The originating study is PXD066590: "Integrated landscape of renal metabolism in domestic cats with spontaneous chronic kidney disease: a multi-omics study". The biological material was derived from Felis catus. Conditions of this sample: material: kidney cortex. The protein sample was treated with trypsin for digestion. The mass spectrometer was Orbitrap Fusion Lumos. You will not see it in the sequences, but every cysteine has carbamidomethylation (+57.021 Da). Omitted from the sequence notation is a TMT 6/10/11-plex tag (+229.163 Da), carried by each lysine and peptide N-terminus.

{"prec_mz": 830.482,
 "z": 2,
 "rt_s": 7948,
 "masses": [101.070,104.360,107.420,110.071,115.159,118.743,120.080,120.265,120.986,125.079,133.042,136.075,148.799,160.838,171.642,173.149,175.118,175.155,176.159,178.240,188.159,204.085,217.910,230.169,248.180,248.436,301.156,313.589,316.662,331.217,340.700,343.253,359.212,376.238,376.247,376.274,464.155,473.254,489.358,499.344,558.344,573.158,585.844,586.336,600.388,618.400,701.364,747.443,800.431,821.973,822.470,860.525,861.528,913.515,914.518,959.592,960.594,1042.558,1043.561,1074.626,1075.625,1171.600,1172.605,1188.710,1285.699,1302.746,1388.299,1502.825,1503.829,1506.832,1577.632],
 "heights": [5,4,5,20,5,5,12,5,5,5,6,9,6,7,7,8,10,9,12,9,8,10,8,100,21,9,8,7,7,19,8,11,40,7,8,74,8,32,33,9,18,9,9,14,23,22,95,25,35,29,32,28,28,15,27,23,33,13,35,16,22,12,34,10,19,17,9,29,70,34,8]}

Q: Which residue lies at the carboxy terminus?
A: Residue: lysine (K).

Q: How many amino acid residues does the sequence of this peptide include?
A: 10 residues.

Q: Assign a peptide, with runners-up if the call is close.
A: ENIDVLEELK
Probability: 0.99

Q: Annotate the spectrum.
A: tag ion (230.169); a1+ (331.217); b1+ (359.212); y1+ (376.274); b2+ (473.254); y2+ (489.358); a3+ (558.344); y8-NH3++ (585.844); b3+ (586.336); y3-H2O+ (600.388); y3+ (618.400); b4+ (701.364); y4+ (747.443); b5+ (800.431); precursor-NH3++ (821.973); precursor-NH3++ iso1 (822.470); y5+ (860.525); y5+ iso1 (861.528); b6+ (913.515); y6+ (959.592); b7+ (1042.558); y7+ (1074.626); b8+ (1171.600)

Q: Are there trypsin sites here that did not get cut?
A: No.